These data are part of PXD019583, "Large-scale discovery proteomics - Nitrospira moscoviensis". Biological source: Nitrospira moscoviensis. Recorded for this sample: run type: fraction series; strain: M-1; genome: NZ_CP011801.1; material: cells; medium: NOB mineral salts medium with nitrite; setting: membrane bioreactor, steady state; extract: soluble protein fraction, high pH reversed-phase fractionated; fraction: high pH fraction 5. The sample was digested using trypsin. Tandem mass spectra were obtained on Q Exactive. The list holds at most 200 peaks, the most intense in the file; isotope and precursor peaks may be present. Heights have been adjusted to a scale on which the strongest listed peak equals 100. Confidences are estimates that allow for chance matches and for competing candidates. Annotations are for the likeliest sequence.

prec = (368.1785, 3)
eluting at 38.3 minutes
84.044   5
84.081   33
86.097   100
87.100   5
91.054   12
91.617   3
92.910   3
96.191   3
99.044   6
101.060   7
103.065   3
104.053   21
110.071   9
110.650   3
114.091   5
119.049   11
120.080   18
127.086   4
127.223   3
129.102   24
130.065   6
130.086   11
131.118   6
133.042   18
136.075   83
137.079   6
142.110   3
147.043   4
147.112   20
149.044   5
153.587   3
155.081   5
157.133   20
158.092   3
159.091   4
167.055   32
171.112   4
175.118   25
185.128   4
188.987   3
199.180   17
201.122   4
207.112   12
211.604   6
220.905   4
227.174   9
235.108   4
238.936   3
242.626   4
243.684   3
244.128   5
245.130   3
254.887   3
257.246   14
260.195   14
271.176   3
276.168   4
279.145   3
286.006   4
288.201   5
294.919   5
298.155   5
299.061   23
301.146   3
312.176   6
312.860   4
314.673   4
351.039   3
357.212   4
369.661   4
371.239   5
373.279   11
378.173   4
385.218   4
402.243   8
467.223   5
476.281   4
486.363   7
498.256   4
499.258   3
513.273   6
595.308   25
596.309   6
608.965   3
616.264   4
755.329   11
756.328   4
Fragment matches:
175.118: y1
312.176: y2
498.256: y3
595.308: y4
298.155: y4(2+)
755.329: y5
378.173: y5(2+)
235.108: b2
158.092: y1-NH3
207.112: a2
86.097: imm L/I
110.071: imm H
133.042: imm C(cam)
136.075: imm Y
159.091: imm W
87.100: imm L/I iso1
137.079: imm Y iso1
596.309: y4 iso1
756.328: y5 iso1
Proposed peptide: YAIC(+57.02)PWHR
How sure: 99%
Other candidates: none in contention
PTMs: carbamidomethylation on C4
Elemental formula: C51H71N15O11S
Mass error: -3.8 ppm
Matched intensity: 40%
From protein: Alpha,alpha-trehalose-phosphate synthase (UDP-forming) (NITMOv2_2494, A0A0K2GE99)
Stretches of unproven order: Y1-A2